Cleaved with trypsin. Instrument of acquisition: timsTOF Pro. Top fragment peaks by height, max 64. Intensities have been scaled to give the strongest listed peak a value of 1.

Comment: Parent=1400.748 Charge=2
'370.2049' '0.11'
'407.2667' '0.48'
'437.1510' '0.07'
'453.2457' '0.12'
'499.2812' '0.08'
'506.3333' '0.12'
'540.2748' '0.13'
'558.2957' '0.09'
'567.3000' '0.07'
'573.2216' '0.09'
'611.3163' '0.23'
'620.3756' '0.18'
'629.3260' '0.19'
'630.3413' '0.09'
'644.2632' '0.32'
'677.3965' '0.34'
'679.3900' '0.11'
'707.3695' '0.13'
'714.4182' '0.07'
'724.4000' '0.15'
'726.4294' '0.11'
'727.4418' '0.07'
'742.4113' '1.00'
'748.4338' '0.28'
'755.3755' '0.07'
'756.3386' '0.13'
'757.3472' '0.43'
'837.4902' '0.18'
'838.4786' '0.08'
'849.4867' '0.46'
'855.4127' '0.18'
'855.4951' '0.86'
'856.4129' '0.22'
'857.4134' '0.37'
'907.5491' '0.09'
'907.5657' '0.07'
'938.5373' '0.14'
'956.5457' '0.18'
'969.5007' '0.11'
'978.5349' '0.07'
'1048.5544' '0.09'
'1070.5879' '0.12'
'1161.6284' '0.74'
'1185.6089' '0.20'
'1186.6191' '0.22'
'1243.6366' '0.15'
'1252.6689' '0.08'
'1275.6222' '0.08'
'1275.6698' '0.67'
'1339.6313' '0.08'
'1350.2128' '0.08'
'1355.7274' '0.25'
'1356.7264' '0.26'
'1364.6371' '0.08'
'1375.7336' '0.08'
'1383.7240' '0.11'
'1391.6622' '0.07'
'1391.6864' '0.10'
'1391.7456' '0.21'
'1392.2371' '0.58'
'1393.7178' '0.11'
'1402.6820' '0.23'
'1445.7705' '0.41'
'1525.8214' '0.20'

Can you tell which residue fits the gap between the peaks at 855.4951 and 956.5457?
The interval measures 101.0506 and matches threonine (T), residue mass 101.0477.

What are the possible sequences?
VQAATSAIITNDGIGINPSQTAGNVFLK (0.99)

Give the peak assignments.
- 407.2667: y3
- 506.3333: y4
- 620.3756: y5
- 677.3965: y6
- 748.4338: y7
- 849.4867: y8
- 1161.6284: y11
- 1275.6698: y12
- 1445.7705: y14
- 370.2049: b4
- 558.2957: b6
- 629.3260: b7
- 742.4113: b8
- 855.4951: b9
- 956.5457: b10
- 1070.5879: b11
- 1185.6089: b12
- 1355.7274: b14
- 1525.8214: b16
- 453.2457: b5-H2O
- 540.2748: b6-H2O
- 611.3163: b7-H2O
- 724.4000: b8-H2O
- 837.4902: b9-H2O
- 838.4786: b9-NH3
- 938.5373: b10-H2O
- 714.4182: a8
- 1391.7456: precursor-H2O^2+
- 1392.2371: precursor-NH3^2+
- 1186.6191: b12 isotope
- 1356.7264: b14 isotope

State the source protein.
Ubiquitin-fold modifier 1 (EDS130_LOCUS31279, A0A815EQR3, Adineta ricciae), residues 55 to 82; number of other genes with the same peptide: 9.

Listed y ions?
y3, y4, y5, y6, y7, y8, y11, y12 and y14.

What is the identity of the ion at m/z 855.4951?
At m/z 855.4951: b9, corresponding to the first 9 residues (VQAATSAII), charge 1+.

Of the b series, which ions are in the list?
b4, b6, b7, b8, b9, b10, b11, b12, b14 and b16.